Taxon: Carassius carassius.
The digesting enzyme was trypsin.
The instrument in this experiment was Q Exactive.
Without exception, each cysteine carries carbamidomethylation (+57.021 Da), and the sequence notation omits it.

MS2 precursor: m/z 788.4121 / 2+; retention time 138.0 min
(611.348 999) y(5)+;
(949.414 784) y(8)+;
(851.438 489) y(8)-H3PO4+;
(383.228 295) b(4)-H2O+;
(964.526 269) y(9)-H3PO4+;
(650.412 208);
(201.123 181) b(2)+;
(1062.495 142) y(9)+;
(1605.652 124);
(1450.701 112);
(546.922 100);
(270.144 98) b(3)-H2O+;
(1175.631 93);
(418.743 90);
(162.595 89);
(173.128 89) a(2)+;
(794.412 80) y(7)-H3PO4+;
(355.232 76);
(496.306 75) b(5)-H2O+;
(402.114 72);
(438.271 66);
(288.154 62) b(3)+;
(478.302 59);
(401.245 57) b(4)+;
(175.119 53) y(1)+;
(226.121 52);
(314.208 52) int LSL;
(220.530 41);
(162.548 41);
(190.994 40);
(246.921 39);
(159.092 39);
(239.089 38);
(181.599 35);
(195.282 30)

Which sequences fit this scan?
SLSLLLGNS[Phospho]PPLER
Chance of being right: 99%
Not ruled out: none in contention

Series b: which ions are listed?
b2, b3 and b4.

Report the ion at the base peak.
The peak at m/z 611.348 is the ion y(5)+, which here means the last 5 residues (PPLER), charge 1+.

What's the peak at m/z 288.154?
For m/z 288.154, the assignment is b(3)+: the first 3 residues (SLS), charge 1+.

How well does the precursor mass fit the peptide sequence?
The calculated m/z comes out at 788.4107, for an error of +1.7 ppm.